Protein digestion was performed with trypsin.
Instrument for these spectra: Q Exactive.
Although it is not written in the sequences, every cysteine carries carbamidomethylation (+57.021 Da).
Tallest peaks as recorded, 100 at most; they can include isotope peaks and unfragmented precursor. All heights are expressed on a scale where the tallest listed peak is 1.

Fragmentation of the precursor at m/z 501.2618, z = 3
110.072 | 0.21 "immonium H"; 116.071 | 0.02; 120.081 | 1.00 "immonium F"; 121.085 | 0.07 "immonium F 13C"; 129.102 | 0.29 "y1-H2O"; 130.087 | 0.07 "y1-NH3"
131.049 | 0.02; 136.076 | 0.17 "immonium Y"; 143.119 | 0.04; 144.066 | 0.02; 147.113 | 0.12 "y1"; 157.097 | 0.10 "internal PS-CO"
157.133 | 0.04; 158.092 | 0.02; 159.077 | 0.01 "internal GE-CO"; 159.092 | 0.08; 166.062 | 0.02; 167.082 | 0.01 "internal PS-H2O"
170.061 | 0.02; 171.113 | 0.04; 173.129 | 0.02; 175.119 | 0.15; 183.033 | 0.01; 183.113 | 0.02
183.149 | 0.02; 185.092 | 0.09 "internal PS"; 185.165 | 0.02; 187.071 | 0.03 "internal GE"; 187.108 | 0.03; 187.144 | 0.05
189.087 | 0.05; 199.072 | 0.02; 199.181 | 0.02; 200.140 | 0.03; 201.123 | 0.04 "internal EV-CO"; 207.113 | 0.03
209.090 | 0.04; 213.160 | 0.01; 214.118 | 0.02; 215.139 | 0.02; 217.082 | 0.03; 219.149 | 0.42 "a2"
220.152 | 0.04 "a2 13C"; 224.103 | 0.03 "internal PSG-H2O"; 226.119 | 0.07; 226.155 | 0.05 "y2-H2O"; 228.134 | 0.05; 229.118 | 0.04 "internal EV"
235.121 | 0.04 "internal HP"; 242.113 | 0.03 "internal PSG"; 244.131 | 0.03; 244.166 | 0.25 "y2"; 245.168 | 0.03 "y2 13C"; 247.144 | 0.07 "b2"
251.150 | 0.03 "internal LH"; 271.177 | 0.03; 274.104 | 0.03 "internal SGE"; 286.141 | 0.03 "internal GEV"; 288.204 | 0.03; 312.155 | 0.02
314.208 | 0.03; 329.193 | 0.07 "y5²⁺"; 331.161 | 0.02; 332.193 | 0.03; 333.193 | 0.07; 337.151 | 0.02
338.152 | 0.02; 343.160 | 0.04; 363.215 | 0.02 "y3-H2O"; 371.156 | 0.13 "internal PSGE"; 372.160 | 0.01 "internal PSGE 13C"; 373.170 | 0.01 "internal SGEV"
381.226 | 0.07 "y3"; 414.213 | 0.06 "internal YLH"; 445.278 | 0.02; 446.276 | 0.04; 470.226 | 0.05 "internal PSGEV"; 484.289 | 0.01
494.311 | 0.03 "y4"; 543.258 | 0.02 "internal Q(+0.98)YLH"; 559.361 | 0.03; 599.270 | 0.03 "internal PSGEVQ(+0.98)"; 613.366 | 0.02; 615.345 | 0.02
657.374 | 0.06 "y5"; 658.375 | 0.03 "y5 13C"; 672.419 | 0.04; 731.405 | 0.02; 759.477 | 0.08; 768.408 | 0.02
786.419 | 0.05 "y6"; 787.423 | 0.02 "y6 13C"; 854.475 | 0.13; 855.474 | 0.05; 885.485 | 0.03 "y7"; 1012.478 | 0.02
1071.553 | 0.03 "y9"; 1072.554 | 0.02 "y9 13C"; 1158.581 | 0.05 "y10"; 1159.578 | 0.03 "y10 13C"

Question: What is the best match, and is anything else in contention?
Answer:
1. VFPSGEVQ(+0.98)YLHPK - 0.99

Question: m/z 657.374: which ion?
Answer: The peak at m/z 657.374 belongs to y5, i.e. the last 5 residues (YLHPK), charge 1+.

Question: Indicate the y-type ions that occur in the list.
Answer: y1, y2, y3, y4, y5, y6, y7, y9 and y10.

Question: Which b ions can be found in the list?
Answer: b2.